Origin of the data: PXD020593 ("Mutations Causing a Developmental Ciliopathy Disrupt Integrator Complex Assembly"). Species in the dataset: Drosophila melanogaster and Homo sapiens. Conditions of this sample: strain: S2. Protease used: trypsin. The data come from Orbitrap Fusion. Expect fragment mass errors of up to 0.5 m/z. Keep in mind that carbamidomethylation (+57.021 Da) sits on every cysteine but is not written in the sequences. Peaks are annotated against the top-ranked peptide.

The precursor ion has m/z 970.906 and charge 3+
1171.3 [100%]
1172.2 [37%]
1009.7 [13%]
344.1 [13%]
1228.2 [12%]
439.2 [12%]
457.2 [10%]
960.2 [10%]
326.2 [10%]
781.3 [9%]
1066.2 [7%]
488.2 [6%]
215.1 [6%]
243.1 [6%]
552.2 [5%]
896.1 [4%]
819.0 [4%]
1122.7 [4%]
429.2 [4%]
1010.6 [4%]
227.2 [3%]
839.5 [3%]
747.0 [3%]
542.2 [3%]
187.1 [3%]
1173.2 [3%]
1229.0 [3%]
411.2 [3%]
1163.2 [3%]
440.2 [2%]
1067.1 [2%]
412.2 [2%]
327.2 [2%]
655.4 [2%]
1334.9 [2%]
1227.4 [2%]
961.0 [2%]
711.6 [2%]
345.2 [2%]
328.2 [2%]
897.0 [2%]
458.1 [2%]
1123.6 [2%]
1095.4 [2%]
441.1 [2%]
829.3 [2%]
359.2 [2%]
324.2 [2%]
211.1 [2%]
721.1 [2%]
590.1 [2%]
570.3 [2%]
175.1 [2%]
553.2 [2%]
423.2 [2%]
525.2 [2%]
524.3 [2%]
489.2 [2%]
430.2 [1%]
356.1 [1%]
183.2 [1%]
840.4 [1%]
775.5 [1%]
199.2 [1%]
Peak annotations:
y4	488.2
y12++	711.6
y14++ +QQ	839.5
y15++ +L	896.1
y16++ +Q	960.2
y17++ +V	1009.7
y18++ +L	1066.2
y19++ +L	1122.7
y20++ +P	1171.3
y20+++	781.3
y21++ +L	1228.2
y21+++	819.0
y23++ +TI	1334.9
b2 +LE	243.1
b3 +T	344.1
b4 +I	457.2
b3-H2O	326.2
b4-H2O	439.2
a2	215.1
b4-H2O iso1	440.2
b4 iso1	458.1
y4 iso1	489.2
Peptide matches:
- LETILPLLVQLQQLPIRLPEDEALR 0.99
Molecular formula: C133H228N34O38
Monoisotopic mass: 2909.6954 Da
Intensity explained: 66%
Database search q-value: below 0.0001
Taxon: Drosophila melanogaster
Neutral mass: 2909.696 Da
Order taken from the database: L1-E2, L14-D21, E22-R25